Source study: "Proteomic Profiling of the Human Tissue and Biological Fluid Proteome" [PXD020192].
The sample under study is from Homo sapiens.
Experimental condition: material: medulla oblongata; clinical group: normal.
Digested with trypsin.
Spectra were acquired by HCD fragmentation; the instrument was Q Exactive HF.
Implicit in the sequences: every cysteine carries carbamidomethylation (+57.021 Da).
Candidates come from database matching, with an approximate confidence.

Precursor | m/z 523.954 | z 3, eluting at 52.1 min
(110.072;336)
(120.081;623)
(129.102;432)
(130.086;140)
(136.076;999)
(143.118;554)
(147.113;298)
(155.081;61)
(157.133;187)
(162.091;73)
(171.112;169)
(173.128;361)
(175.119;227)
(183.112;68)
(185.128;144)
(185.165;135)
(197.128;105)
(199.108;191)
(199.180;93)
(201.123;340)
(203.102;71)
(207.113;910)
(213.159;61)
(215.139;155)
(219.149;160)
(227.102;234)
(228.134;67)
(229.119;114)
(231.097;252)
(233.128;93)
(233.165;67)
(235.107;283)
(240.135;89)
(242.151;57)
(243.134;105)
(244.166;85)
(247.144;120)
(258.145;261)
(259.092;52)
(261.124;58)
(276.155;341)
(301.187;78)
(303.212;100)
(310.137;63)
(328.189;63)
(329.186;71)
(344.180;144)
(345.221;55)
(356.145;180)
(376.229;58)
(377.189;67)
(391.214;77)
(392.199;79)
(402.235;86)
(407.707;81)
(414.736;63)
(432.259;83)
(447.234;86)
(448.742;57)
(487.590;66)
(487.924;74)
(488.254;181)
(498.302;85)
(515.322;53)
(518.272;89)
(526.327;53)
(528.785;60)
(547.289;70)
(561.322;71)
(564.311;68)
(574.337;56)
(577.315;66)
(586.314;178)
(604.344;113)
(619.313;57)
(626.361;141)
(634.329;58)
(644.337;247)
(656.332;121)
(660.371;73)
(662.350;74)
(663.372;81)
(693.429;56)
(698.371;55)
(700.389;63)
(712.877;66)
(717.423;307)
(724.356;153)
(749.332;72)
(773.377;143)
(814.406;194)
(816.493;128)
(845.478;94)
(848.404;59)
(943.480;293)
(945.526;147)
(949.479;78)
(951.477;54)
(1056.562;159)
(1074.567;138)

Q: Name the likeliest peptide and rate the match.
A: AVTEILGIEPDREK
Posterior probability: 99%

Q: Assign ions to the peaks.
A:
- 129.102: y1-H2O
- 130.086: y1-NH3
- 143.118: a2
- 147.113: y1
- 171.112: b2
- 244.166: a3
- 258.145: y2-H2O
- 276.155: y2
- 344.180: TEI internal
- 432.259: y3
- 518.272: precursor-NH3+++
- 528.785: y9++
- 547.289: y4
- 644.337: y5
- 700.389: y12++
- 773.377: y6
- 943.480: y8
- 1056.562: y9

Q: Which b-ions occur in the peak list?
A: b2.

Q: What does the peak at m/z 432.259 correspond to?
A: m/z 432.259 = y3; the last 3 residues (REK), charge 1+.

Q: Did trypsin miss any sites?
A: 1, C-terminal to R12.